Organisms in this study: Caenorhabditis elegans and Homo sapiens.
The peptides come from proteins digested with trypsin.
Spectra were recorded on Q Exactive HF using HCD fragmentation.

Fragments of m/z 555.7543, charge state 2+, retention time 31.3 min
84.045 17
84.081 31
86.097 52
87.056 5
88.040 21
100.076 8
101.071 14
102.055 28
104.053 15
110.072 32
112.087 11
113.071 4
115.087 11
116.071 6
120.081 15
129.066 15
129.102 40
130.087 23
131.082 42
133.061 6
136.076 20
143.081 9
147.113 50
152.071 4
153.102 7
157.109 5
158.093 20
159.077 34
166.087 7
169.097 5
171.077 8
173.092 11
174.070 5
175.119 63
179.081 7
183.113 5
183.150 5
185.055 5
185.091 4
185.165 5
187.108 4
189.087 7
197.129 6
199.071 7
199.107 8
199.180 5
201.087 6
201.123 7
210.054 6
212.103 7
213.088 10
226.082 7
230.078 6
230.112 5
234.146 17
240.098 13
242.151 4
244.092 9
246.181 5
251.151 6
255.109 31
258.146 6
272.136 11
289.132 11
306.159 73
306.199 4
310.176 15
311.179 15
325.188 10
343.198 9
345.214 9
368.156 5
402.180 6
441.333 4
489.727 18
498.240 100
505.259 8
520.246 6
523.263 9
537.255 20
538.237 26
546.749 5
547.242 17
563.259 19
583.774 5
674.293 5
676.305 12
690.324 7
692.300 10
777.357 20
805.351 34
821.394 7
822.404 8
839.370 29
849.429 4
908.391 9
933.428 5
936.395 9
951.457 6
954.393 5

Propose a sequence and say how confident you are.
DRFEQEMR
Confidence in the match: secure

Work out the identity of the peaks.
{"y7^2": 498.240, "y2": 306.159, "y1": 175.119, "b6": 805.351, "b2-17": 255.109, "y6": 839.370, "imm. E": 102.055, "a1": 88.040, "a6": 777.357, "y1-17": 158.093, "y4": 563.259, "y7-17^2": 489.727, "p-17^2": 547.242, "imm. E-18": 84.045, "imm. M": 104.053, "imm. F": 120.081, "imm. Q": 101.071, "b5": 676.305, "b2": 272.136, "imm. R-17": 112.087, "y2-17": 289.132, "y5": 692.300, "b7": 936.395, "a7": 908.391, "b3-17": 402.180, "p-18^2": 546.749, "y5-18": 674.293, "y1-18": 157.109}